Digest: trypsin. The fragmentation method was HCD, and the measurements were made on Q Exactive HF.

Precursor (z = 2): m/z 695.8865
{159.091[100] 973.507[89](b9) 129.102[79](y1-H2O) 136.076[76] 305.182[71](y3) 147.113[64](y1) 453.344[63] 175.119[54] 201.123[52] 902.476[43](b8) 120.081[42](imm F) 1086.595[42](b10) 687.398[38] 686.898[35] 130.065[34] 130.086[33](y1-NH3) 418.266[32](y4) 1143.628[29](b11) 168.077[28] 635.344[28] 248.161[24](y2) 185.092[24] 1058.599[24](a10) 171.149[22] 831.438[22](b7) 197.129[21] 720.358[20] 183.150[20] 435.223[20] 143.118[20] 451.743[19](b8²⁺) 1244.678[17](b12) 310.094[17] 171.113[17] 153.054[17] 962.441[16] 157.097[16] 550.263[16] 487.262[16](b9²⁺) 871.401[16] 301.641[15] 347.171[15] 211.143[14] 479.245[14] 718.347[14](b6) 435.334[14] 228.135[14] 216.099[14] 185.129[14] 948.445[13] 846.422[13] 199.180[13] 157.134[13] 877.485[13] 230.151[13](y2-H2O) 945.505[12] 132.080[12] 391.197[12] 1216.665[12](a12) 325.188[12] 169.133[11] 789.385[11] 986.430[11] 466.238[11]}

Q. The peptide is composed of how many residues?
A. Its length is 13 residues.

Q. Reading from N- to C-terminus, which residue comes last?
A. K, lysine.

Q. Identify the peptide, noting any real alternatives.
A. AFRDEVIAAIGTK - secure